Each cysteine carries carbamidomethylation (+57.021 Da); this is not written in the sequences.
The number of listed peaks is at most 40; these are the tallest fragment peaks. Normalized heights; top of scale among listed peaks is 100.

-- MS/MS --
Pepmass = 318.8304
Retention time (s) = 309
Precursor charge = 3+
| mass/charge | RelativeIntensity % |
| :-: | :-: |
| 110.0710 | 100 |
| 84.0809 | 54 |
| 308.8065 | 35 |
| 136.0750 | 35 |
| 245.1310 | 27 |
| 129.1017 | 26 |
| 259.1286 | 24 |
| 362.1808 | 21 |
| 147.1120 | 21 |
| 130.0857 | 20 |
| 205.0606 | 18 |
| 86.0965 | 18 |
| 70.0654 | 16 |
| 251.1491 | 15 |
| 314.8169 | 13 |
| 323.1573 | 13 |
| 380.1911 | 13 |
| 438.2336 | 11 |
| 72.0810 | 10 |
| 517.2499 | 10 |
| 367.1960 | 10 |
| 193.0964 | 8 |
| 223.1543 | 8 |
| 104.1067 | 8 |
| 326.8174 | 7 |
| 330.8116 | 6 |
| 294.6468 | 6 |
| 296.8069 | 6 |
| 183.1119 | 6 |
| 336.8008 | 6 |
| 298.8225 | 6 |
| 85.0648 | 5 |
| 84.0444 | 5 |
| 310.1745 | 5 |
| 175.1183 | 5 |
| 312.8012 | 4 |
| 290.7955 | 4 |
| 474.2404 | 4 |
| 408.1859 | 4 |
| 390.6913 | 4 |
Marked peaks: 147.1120 [y1], 310.1745 [y2], 367.1960 [y3], 438.2336 [y4], 251.1491 [b2], 380.1911 [b3], 517.2499 [b4], 259.1286 [b4++], 294.6468 [b5++], 323.1573 [b6++], 129.1017 [y1-H2O], 130.0857 [y1-NH3], 362.1808 [b3-H2O], 223.1543 [a2], 84.0444 [immonium E-H2O], 84.0809 [immonium K-NH3], 86.0965 [immonium L/I], 110.0710 [immonium H], 136.0750 [immonium Y]
Top hit: HLEHAGYK
Est. probability: 99%
Mods: none; Molecular formula: C43H63N13O12; Explained intensity: 67%; Bond coverage: 6 of 7; Order not fixed by the main ion series: H1-L2

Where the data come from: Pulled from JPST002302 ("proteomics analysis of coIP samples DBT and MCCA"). The origin of the sample is Mus musculus. Recorded for this sample: treatment: anti-DBT antibody pull-down. The protease used was trypsin. Instrument and fragmentation method: Q Exactive, HCD.